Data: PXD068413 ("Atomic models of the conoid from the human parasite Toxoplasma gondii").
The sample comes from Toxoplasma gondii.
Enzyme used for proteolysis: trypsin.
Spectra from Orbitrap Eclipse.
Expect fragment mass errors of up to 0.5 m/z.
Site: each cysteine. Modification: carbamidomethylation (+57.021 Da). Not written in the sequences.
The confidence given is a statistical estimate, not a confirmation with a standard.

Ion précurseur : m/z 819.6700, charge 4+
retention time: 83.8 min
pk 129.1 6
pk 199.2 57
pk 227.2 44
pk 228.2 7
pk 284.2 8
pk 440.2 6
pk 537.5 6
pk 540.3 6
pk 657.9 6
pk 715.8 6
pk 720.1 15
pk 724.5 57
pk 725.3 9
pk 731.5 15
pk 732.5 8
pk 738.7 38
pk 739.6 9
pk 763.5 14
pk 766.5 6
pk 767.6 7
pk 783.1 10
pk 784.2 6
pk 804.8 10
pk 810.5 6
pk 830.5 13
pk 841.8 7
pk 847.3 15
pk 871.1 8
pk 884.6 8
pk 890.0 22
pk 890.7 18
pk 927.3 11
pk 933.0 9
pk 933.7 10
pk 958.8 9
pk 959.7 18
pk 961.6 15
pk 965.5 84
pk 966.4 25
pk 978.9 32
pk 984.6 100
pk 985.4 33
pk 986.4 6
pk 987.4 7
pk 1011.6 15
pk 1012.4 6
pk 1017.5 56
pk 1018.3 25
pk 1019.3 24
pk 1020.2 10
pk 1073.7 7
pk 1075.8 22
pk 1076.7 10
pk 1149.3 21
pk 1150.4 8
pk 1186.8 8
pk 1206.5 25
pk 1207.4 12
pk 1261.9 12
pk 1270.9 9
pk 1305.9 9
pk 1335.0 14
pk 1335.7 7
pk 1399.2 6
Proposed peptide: IIVGPEGAQNFLDNDKSYQLDKVEEALNR (confident)
PTMs: none | Elemental formula: C143H227N39O49 | Error: +1.2 ppm | Explained intensity: 51% | Cleavages seen: 16 of 28 | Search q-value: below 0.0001 | Source protein: V-type proton ATPase subunit a (TGME49_232830, A0A125YQ93) | Residues: 81-109 | Organism: Toxoplasma gondii | Residues whose order the peaks leave open: A8-Q9, L12-D13, N14-K16, S17-Y18, D21-K22, E24-R29
Peak identities: 731.5 y_6 | 830.5 y_7 | 1073.7 y_9 | 537.5 y_9++ | 1186.8 y_10 | 657.9 y_11++ | 783.1 y_13++ | 961.6 y_16++ | 1075.8 y_18++ | 1149.3 y_19++ | 766.5 y_19+++ | 1206.5 y_20++ | 804.8 y_20+++ | 1305.9 y_22++ | 871.1 y_22+++ | 890.0 y_23+++ | 1399.2 y_24++ | 933.0 y_24+++ | 965.5 y_25+++ | 984.6 y_26+++ | 1017.5 y_27+++ | 227.2 b_2 | 199.2 a_2 | 732.5 y_6 M+1